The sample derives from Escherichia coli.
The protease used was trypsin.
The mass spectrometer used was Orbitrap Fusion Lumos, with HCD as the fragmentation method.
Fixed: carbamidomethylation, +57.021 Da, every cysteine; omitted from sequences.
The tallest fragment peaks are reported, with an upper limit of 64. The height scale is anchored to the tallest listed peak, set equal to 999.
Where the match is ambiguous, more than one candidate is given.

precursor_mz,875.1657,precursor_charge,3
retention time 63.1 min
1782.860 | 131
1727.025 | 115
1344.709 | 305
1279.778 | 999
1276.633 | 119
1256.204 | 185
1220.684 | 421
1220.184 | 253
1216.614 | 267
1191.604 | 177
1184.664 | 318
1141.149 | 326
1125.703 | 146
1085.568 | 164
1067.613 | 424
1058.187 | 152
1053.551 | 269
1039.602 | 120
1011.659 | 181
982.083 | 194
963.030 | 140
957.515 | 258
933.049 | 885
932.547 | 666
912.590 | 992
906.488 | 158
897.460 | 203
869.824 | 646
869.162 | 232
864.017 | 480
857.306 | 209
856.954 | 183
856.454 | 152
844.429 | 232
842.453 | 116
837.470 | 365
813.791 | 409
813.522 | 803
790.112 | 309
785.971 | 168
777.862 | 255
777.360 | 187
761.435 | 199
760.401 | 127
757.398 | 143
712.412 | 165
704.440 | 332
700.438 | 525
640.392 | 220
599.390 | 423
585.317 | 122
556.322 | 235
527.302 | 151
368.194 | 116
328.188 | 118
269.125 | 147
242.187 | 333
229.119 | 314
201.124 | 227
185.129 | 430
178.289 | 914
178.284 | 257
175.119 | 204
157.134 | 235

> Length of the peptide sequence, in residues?
Residues: 25.

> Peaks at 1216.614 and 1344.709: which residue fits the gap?
The difference is 128.095, which corresponds to lysine (K), residue mass 128.095.

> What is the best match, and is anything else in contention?
IAASFGNVHGVYKPGNVVLTPTILR
Reliability: 0.99

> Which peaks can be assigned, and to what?
ion	m/z
y1 +R	175.119
y5	599.390
y6 +T	700.438
y7 +L	813.522
y8 +V	912.590
y9 +V	1011.659
y10 +N	1125.703
y12 +PG	1279.778
y12++	640.392
y13++ +K	704.440
y14++ +Y	785.971
y16 +GV	1727.025
y16++	864.017
y17++ +H	932.547
y18++ +V	982.083
y20++ +GN	1067.613
y21++ +F	1141.149
y22++ +S	1184.664
y22+++	790.112
y23++ +A	1220.184
y23+++	813.791
y24+++ +A	837.470
b2 +IA	185.129
b8	760.401
b9 +H	897.460
b11 +GV	1053.551
b12 +Y	1216.614
b13 +K	1344.709
b17++	856.454
a2	157.134
precursor-H2O+++	869.162
int(PGN)	269.125
int(PGNV)	368.194
b17++ iso1	856.954
y17++ iso1	933.049
y23++ iso1	1220.684